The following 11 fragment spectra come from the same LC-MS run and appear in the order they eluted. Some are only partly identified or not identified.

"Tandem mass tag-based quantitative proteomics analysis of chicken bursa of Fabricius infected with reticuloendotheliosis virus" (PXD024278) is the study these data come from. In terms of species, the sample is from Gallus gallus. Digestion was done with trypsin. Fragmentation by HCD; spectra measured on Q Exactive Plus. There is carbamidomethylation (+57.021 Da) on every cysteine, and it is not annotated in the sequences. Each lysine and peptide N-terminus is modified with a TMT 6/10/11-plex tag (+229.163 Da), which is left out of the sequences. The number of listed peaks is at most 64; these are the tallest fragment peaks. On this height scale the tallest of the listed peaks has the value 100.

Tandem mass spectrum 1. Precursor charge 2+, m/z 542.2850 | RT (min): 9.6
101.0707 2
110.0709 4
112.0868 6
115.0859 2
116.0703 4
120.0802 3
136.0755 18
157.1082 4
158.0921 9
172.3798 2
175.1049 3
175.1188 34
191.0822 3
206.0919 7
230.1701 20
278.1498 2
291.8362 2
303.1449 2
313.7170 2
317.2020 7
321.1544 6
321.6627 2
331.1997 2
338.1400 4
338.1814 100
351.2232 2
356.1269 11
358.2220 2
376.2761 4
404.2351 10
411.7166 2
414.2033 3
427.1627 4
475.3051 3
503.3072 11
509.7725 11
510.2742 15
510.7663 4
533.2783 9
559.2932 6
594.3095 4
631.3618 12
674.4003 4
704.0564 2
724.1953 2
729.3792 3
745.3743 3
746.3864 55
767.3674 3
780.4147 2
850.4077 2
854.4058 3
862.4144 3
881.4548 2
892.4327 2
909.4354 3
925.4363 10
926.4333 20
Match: SSVQDYR
Probability: 75%
Fragment matches:
101.0707 2 imm. Q
110.0709 4 ?
112.0868 6 imm. R-NH3
115.0859 2 ?
116.0703 4 ?
120.0802 3 ?
136.0755 18 imm. Y
157.1082 4 y1-H2O
158.0921 9 y1-NH3
172.3798 2 ?
175.1049 3 ?
175.1188 34 y1
191.0822 3 ?
206.0919 7 ?
230.1701 20 cleaved tag
278.1498 2 ?
291.8362 2 ?
303.1449 2 ?
313.7170 2 ?
317.2020 7 b1
321.1544 6 y2-NH3
321.6627 2 ?
331.1997 2 ?
338.1400 4 ?
338.1814 100 y2
351.2232 2 ?
356.1269 11 ?
358.2220 2 ?
376.2761 4 ?
404.2351 10 b2
411.7166 2 ?
414.2033 3 ?
427.1627 4 ?
475.3051 3 a3
503.3072 11 b3
509.7725 11 ?
510.2742 15 ?
510.7663 4 ?
533.2783 9 precursor-H2O^2+
559.2932 6 ?
594.3095 4 ?
631.3618 12 b4
674.4003 4 ?
704.0564 2 ?
724.1953 2 ?
729.3792 3 ?
745.3743 3 ?
746.3864 55 b5
767.3674 3 y6
780.4147 2 ?
850.4077 2 ?
854.4058 3 ?
862.4144 3 ?
881.4548 2 ?
892.4327 2 b6-NH3
909.4354 3 ?
925.4363 10 ?
926.4333 20 ?

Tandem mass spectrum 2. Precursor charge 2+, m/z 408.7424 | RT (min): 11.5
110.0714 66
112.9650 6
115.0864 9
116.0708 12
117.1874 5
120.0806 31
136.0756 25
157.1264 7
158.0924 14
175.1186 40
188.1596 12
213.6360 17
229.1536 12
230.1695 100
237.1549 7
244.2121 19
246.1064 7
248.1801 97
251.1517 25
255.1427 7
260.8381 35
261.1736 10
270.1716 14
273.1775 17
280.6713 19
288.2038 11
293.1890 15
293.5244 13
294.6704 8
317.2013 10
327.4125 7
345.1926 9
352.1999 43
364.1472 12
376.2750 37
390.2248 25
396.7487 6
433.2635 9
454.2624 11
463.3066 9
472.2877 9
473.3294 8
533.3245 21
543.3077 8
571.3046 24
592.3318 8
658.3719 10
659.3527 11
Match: none found

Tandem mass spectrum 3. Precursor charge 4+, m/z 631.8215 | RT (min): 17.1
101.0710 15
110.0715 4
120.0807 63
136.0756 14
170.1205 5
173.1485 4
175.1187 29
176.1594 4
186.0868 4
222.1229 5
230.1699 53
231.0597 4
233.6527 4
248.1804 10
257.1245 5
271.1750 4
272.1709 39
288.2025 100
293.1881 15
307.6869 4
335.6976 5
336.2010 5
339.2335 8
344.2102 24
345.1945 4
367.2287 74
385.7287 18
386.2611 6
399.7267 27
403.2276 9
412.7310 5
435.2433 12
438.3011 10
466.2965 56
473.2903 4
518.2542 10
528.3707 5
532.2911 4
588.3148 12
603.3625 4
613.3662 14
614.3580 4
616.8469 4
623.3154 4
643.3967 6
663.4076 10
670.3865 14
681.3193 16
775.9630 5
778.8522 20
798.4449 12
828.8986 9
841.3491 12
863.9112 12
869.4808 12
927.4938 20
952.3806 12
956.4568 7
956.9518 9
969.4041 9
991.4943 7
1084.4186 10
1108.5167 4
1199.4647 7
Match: none found

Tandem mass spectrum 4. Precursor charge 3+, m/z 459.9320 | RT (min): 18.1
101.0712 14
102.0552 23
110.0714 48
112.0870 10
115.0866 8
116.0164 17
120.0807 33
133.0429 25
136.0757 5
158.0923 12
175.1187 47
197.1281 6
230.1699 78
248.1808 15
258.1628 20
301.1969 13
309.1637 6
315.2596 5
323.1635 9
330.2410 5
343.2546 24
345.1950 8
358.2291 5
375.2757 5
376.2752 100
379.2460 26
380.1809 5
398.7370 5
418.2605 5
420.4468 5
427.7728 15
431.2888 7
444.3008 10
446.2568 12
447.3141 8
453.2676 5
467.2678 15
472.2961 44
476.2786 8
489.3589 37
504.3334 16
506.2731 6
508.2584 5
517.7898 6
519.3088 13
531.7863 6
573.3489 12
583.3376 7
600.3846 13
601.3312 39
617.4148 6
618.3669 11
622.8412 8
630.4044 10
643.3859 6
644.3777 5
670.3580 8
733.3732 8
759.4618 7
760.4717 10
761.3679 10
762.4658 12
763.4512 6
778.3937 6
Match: LEECQIK
Probability: 90%
Bond coverage: 5 of 6 | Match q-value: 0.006 | Protein match: Structural maintenance of chromosomes protein 6 (SMC6, E1BWW3) | Taxon: Gallus gallus
Fragment matches:
101.0712 14 imm. Q
102.0552 23 imm. E
110.0714 48 ?
112.0870 10 ?
115.0866 8 ?
116.0164 17 ?
120.0807 33 ?
133.0429 25 imm. C(cam)
136.0757 5 ?
158.0923 12 ?
175.1187 47 ?
197.1281 6 ?
230.1699 78 cleaved tag
248.1808 15 ?
258.1628 20 ?
301.1969 13 ?
309.1637 6 ?
315.2596 5 a1
323.1635 9 ?
330.2410 5 ?
343.2546 24 b1
345.1950 8 ?
358.2291 5 ?
375.2757 5 ?
376.2752 100 y1
379.2460 26 ?
380.1809 5 ?
398.7370 5 ?
418.2605 5 ?
420.4468 5 ?
427.7728 15 ?
431.2888 7 ?
444.3008 10 a2
446.2568 12 ?
447.3141 8 ?
453.2676 5 ?
467.2678 15 ?
472.2961 44 b2
476.2786 8 ?
489.3589 37 y2
504.3334 16 ?
506.2731 6 ?
508.2584 5 ?
517.7898 6 ?
519.3088 13 ?
531.7863 6 ?
573.3489 12 a3
583.3376 7 ?
600.3846 13 y3-NH3
601.3312 39 ?
617.4148 6 y3
618.3669 11 ?
622.8412 8 ?
630.4044 10 ?
643.3859 6 ?
644.3777 5 ?
670.3580 8 ?
733.3732 8 a4
759.4618 7 ?
760.4717 10 ?
761.3679 10 b4
762.4658 12 ?
763.4512 6 ?
778.3937 6 ?

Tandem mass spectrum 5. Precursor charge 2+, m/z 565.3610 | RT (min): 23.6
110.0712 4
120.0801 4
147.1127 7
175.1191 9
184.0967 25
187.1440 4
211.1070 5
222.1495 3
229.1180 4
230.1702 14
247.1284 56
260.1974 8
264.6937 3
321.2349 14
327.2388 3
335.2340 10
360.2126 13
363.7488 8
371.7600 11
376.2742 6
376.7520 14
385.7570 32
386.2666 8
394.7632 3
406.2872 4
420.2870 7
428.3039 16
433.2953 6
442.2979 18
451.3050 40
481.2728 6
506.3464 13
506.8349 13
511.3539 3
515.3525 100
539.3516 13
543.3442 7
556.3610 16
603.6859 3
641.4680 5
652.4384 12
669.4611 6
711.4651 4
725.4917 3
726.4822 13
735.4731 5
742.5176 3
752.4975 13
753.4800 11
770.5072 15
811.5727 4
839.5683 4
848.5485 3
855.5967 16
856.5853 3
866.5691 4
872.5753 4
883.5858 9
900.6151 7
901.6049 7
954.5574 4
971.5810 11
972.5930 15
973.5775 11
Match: unknown

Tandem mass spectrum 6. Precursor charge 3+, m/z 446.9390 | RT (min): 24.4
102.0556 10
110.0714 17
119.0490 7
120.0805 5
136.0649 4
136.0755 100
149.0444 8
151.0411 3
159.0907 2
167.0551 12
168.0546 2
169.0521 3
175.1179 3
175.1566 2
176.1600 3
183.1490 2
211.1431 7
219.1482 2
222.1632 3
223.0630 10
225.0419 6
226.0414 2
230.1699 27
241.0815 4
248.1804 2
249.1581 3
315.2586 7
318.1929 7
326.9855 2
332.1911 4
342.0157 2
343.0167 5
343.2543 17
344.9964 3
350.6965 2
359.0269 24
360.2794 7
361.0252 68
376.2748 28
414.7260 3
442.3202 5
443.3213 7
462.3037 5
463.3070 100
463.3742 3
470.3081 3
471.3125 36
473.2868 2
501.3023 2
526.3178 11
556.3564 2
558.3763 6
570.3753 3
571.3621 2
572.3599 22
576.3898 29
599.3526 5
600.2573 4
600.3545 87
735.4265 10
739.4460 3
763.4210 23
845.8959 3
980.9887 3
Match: LQEYLSK
Probability: 90%
Bond coverage: 6 of 6 | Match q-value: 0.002
Fragment matches:
102.0556 10 imm. E
110.0714 17 ?
119.0490 7 ?
120.0805 5 ?
136.0649 4 ?
136.0755 100 imm. Y
149.0444 8 ?
151.0411 3 ?
159.0907 2 ?
167.0551 12 ?
168.0546 2 ?
169.0521 3 ?
175.1179 3 ?
175.1566 2 ?
176.1600 3 ?
183.1490 2 ?
211.1431 7 ?
219.1482 2 ?
222.1632 3 ?
223.0630 10 ?
225.0419 6 ?
226.0414 2 ?
230.1699 27 cleaved tag
241.0815 4 ?
248.1804 2 ?
249.1581 3 ?
315.2586 7 a1
318.1929 7 ?
326.9855 2 ?
332.1911 4 ?
342.0157 2 ?
343.0167 5 ?
343.2543 17 b1
344.9964 3 ?
350.6965 2 ?
359.0269 24 ?
360.2794 7 ?
361.0252 68 ?
376.2748 28 y1
414.7260 3 ?
442.3202 5 ?
443.3213 7 a2
462.3037 5 ?
463.3070 100 y2
463.3742 3 ?
470.3081 3 ?
471.3125 36 b2
473.2868 2 ?
501.3023 2 ?
526.3178 11 ?
556.3564 2 ?
558.3763 6 y3-H2O
570.3753 3 ?
571.3621 2 ?
572.3599 22 a3
576.3898 29 y3
599.3526 5 ?
600.2573 4 ?
600.3545 87 b3
735.4265 10 a4
739.4460 3 ?
763.4210 23 b4
845.8959 3 ?
980.9887 3 ?

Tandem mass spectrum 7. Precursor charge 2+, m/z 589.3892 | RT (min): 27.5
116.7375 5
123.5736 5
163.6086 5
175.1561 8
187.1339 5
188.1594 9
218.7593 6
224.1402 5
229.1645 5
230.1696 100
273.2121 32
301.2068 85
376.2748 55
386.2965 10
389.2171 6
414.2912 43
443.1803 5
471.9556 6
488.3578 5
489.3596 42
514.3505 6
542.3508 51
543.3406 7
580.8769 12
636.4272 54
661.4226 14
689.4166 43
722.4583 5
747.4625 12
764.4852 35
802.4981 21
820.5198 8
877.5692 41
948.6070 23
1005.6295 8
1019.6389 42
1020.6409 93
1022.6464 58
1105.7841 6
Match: ALAGFLK
Probability: 65%
Fragment matches:
116.7375 5 ?
123.5736 5 ?
163.6086 5 ?
175.1561 8 ?
187.1339 5 ?
188.1594 9 ?
218.7593 6 ?
224.1402 5 ?
229.1645 5 ?
230.1696 100 cleaved tag
273.2121 32 a1
301.2068 85 b1
376.2748 55 y1
386.2965 10 a2
389.2171 6 LAGF internal
414.2912 43 b2
443.1803 5 ?
471.9556 6 ?
488.3578 5 ?
489.3596 42 y2
514.3505 6 a4
542.3508 51 b4
543.3406 7 ?
580.8769 12 precursor-NH3^2+
636.4272 54 y3
661.4226 14 a5
689.4166 43 b5
722.4583 5 ?
747.4625 12 y5-NH3
764.4852 35 y5
802.4981 21 b6
820.5198 8 ?
877.5692 41 y6
948.6070 23 ?
1005.6295 8 ?
1019.6389 42 ?
1020.6409 93 ?
1022.6464 58 ?
1105.7841 6 ?

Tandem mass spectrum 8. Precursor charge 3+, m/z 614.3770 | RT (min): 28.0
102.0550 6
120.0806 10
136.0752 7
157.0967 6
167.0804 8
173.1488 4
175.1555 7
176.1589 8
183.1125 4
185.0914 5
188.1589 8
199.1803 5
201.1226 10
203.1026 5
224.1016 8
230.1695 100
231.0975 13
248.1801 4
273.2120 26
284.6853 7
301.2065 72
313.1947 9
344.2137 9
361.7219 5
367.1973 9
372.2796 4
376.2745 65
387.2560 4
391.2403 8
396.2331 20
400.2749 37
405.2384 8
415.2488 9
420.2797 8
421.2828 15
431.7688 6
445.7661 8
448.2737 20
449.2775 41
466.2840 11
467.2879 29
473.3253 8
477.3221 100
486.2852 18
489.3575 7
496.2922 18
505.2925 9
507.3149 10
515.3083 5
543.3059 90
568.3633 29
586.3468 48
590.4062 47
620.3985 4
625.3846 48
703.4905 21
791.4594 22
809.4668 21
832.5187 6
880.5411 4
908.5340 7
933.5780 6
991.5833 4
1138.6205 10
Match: unassigned

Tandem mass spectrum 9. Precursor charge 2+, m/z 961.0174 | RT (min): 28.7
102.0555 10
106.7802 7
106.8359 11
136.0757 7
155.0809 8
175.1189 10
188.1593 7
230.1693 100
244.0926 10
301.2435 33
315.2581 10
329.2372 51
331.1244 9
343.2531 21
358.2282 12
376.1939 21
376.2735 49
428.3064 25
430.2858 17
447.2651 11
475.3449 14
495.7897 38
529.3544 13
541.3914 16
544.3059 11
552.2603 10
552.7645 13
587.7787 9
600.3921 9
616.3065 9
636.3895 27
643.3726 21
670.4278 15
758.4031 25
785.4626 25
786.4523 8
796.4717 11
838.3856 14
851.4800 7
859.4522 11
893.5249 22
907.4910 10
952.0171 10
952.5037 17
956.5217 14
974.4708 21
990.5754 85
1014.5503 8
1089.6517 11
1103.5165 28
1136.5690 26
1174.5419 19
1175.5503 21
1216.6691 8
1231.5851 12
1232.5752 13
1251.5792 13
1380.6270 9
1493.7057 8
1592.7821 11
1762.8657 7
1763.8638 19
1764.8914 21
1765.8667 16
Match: VVLEDGNLFVTEGSGR
Probability: 98%
Bond coverage: 9 of 15 | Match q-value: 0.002
Fragment matches:
102.0555 10 imm. E
106.7802 7 ?
106.8359 11 ?
136.0757 7 ?
155.0809 8 ?
175.1189 10 y1
188.1593 7 ?
230.1693 100 cleaved tag
244.0926 10 ?
301.2435 33 a1
315.2581 10 ?
329.2372 51 b1
331.1244 9 EGSG internal
343.2531 21 ?
358.2282 12 ?
376.1939 21 y4
376.2735 49 ?
428.3064 25 b2
430.2858 17 ?
447.2651 11 ?
475.3449 14 ?
495.7897 38 ?
529.3544 13 ?
541.3914 16 b3
544.3059 11 ?
552.2603 10 ?
552.7645 13 ?
587.7787 9 ?
600.3921 9 ?
616.3065 9 ?
636.3895 27 ?
643.3726 21 ?
670.4278 15 b4
758.4031 25 ?
785.4626 25 b5
786.4523 8 ?
796.4717 11 ?
838.3856 14 ?
851.4800 7 ?
859.4522 11 ?
893.5249 22 ?
907.4910 10 ?
952.0171 10 precursor-H2O^2+
952.5037 17 precursor-NH3^2+
956.5217 14 b7
974.4708 21 ?
990.5754 85 ?
1014.5503 8 ?
1089.6517 11 ?
1103.5165 28 ?
1136.5690 26 y11
1174.5419 19 ?
1175.5503 21 ?
1216.6691 8 b9
1231.5851 12 ?
1232.5752 13 ?
1251.5792 13 y12
1380.6270 9 y13
1493.7057 8 y14
1592.7821 11 y15
1762.8657 7 ?
1763.8638 19 ?
1764.8914 21 ?
1765.8667 16 ?

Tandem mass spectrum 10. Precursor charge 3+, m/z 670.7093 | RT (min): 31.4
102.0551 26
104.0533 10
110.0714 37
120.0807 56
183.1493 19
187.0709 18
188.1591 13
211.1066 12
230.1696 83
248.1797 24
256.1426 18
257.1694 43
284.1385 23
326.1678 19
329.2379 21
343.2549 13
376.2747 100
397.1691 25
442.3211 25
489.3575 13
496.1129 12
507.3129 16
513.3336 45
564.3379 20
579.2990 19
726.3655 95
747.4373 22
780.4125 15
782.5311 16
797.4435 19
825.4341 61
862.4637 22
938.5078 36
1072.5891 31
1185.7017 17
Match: YGEFVLPLDSFHK
Probability: 95%
Bond coverage: 8 of 12 | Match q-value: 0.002 | Protein match: Methyltransferase 4, N6-adenosine (METTL4, A0A8V0X8X1) | Taxon: Gallus gallus
Fragment matches:
102.0551 26 imm. E
104.0533 10 ?
110.0714 37 imm. H
120.0807 56 imm. F
183.1493 19 ?
187.0709 18 GE internal
188.1591 13 ?
211.1066 12 ?
230.1696 83 cleaved tag
248.1797 24 ?
256.1426 18 ?
257.1694 43 y2^2+
284.1385 23 ?
326.1678 19 ?
329.2379 21 ?
343.2549 13 ?
376.2747 100 y1
397.1691 25 ?
442.3211 25 ?
489.3575 13 ?
496.1129 12 ?
507.3129 16 ?
513.3336 45 y2
564.3379 20 ?
579.2990 19 b3
726.3655 95 b4
747.4373 22 y4
780.4125 15 ?
782.5311 16 ?
797.4435 19 a5
825.4341 61 b5
862.4637 22 y5
938.5078 36 b6
1072.5891 31 y7
1185.7017 17 y8

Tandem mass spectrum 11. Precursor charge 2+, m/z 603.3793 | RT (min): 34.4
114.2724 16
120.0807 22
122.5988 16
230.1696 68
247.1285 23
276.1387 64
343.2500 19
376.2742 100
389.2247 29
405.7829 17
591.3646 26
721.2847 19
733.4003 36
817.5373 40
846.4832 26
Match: unidentified